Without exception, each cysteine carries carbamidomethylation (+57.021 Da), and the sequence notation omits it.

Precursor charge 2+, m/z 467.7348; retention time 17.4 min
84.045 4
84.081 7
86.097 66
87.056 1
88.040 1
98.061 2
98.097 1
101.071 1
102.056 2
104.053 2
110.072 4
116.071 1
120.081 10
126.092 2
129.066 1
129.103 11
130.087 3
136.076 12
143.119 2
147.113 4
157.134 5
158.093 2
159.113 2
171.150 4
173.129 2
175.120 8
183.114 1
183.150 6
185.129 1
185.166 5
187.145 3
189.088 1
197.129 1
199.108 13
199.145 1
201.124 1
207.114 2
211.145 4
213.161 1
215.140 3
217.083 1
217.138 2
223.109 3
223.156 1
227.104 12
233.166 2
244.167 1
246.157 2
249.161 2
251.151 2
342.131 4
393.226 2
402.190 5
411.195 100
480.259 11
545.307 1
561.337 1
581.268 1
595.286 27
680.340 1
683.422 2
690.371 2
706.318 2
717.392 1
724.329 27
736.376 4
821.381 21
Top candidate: IPEDSFAR - 0.99
Formula: C41H63N11O14
Mass error: -0.6 ppm
Backbone bonds with an ion: 7 of 7
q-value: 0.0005
Stretches of unproven order: none
Interpreted peaks:
ion	m/z
y1	175.12
y2	246.16
y3	393.23
y4	480.26
y5	595.29
y6	724.33
y7	821.38
y7²⁺	411.20
b2	211.15
y1-NH3	158.09
y6-H2O	706.32
y7-H2O²⁺	402.19
a2	183.15
int(PE-CO)	199.11
int(PE)	227.10
int(PED)	342.13
E-H2O immonium	84.05
L/I immonium	86.10
D immonium	88.04
E immonium	102.06
F immonium	120.08

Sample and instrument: Digestion enzyme: trypsin. These are HCD spectra acquired on Orbitrap Fusion Lumos.